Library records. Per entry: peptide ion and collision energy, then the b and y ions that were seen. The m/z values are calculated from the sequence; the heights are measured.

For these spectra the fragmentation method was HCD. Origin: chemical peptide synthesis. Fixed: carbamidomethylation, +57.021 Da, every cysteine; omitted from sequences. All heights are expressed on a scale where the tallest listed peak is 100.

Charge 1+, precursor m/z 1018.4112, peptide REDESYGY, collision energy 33
```
286.151 14 = b2
401.178 100 = b3
402.166 5 = y3
530.221 34 = b4
617.253 15 = b5
780.316 7 = b6
837.337 14 = b7
```

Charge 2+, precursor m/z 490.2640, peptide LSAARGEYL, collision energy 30
```
132.102 28 = y1
201.123 20 = b2
295.165 10 = y2
637.330 7 = y5
685.363 35 = b7
708.367 23 = y6
779.405 73 = y7
848.426 37 = b8
866.437 100 = y8
```

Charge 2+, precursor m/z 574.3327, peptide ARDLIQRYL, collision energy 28
```
132.102 8 = y1
228.146 29 = b2
295.165 25 = y2
343.172 50 = b3
349.203 4 = b6²⁺
427.254 100 = b7²⁺
451.266 17 = y3
456.257 8 = b4
508.785 38 = b8²⁺
538.814 8 = y8²⁺
569.341 42 = b5
579.325 42 = y4
692.409 33 = y5
697.399 21 = b6
805.493 50 = y6
920.520 62 = y7
```

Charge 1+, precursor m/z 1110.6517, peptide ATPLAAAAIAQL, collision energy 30
```
260.160 5 = y2
383.229 18 = b4
454.266 34 = b5
525.303 49 = b6
596.340 81 = b7
667.377 100 = b8
780.461 37 = b9
851.499 11 = b10
```

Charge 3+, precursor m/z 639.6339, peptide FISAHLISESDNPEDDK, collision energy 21
```
147.113 1 = y1
261.160 22 = b2
262.140 4 = y2
302.135 5 = y5²⁺
335.190 2 = b6²⁺
359.156 3 = y6²⁺
377.167 2 = y3
391.732 5 = b7²⁺
416.670 1 = y7²⁺
435.248 3 = b8²⁺
460.186 6 = y8²⁺
499.769 7 = b9²⁺
506.209 1 = y4
524.707 2 = y9²⁺
543.285 5 = b10²⁺
556.288 1 = b5
568.223 4 = y10²⁺
600.798 6 = b11²⁺
603.262 22 = y5
624.765 1 = y11²⁺
657.820 6 = b12²⁺
669.372 5 = b6
717.305 8 = y6
749.836 3 = y13²⁺
782.456 8 = b7
785.355 3 = y14²⁺
828.381 2 = b15²⁺
828.871 100 = y15²⁺
832.332 7 = y7
869.488 3 = b8
885.413 9 = y16²⁺
919.364 14 = y8
998.531 5 = b9
1048.406 4 = y9
1085.563 2 = b10
1135.439 9 = y10
1200.589 2 = b11
1248.523 2 = y11
1314.632 2 = b12
```

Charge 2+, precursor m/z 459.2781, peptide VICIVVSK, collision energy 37
```
147.113 16 = y1
213.160 28 = b2
234.145 62 = y2
333.213 53 = y3
353.202 1 = y6²⁺
373.190 100 = b3
432.282 36 = y4
486.274 7 = b4
545.366 16 = y5
705.396 41 = y6
818.480 6 = y7
```

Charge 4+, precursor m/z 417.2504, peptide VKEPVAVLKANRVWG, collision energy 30
```
179.110 3 = b3²⁺
227.637 9 = b4²⁺
228.171 42 = b2
277.171 4 = b5²⁺
357.213 49 = b3
415.735 3 = y7²⁺
454.266 50 = b4
472.277 2 = y8²⁺
521.811 4 = y9²⁺
522.975 6 = y14³⁺
553.334 33 = b5
557.330 100 = y10²⁺
606.864 8 = y11²⁺
624.372 6 = b6
653.404 4 = b12²⁺
655.391 14 = y12²⁺
702.368 28 = y6
719.912 3 = y13²⁺
830.463 1 = y7
```

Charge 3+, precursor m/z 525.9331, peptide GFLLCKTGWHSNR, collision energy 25
```
205.097 22 = b2
257.130 12 = y4²⁺
318.181 24 = b3
376.194 12 = y3
429.204 2 = y7²⁺
431.265 2 = b4
493.252 12 = y8²⁺
513.253 10 = y4
573.267 73 = y9²⁺
600.803 5 = b10²⁺
629.809 100 = y10²⁺
686.351 71 = y11²⁺
756.354 5 = y6
857.401 10 = y7
```

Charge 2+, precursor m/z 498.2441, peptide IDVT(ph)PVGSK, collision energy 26
```
147.113 8 = y1
229.118 56 = b2
234.145 2 = y2
291.166 16 = y3
328.187 5 = b3
384.189 23 = y7²⁺
390.235 2 = y4
441.702 6 = y8²⁺
487.287 59 = y5
509.201 2 = b4
668.302 16 = y6
767.370 60 = y7
882.397 100 = y8
```